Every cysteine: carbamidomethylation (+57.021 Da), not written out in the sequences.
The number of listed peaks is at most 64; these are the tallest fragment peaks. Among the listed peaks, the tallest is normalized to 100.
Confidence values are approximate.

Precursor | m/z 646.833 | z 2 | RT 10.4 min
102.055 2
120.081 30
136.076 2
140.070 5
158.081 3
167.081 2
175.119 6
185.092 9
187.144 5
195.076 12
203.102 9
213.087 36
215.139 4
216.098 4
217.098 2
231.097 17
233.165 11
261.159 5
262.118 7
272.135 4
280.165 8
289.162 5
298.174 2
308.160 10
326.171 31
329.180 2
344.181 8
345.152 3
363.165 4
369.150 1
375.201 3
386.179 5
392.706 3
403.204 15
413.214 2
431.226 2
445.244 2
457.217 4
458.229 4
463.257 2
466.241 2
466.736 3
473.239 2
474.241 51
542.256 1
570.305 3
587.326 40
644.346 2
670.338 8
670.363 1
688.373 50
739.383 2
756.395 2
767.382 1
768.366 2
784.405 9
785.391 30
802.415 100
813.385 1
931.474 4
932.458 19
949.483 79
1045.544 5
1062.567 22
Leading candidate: ETLFNTLANNR, probability 99%
Formula: C55H89N17O19; Monoisotopic mass: 1291.6521 Da; Bond coverage: 9 of 10; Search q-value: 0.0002; Measured neutral mass: 1291.651 Da; Residues whose order the peaks leave open: E1-T2
Peak identities: 175.119 y1, 289.162 y2, 403.204 y3, 474.241 y4, 587.326 y5, 688.373 y6, 802.415 y7, 949.483 y8, 1062.567 y9, 231.097 b2, 344.181 b3, 272.135 y2-NH3, 386.179 y3-NH3, 457.217 y4-NH3, 570.305 y5-NH3, 670.363 y6-H2O, 784.405 y7-H2O, 785.391 y7-NH3, 392.706 y7-H2O^2, 931.474 y8-H2O, 932.458 y8-NH3, 466.241 y8-H2O^2, 466.736 y8-NH3^2, 1045.544 y9-NH3, 213.087 b2-H2O, 326.171 b3-H2O, 473.239 b4-H2O, 102.055 a1, 203.102 a2, 187.144 int TL-CO, 215.139 int TL, 216.098 int NT, 233.165 int LF-CO, 261.159 int LF, 262.118 int FN, 329.180 int NTL, 363.165 int FNT, 375.201 int LFN, 413.214 int LANN, 120.081 Imm-F

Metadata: The sample: material: cells. Proteolytic enzyme: trypsin. Measurements were performed with Orbitrap Fusion Lumos as the instrument.